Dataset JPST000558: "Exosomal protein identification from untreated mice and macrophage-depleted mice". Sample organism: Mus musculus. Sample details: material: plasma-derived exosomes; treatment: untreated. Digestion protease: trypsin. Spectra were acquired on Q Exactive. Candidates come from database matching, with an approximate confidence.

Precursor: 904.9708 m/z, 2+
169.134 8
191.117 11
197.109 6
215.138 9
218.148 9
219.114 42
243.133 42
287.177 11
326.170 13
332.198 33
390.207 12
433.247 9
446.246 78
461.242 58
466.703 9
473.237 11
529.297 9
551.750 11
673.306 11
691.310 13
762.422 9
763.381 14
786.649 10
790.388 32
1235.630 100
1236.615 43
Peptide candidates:
* FALEIPVEFSMVPMAK - fairly high
Mods: none; Molecular formula: C85H133N17O22S2; Monoisotopic mass: 1807.9253 Da; Explained intensity: 60%; Taxon: Mus musculus; Residues whose order the peaks leave open: F1-A2, P6-F9, S10-V12, P13-M14, A15-K16
Peak assignments:
1235.63	y11
446.25	y4
461.24	b4
219.11	b2
332.20	b3
763.38	y7
326.17	int PVE
191.12	a2
433.25	a4
218.15	y2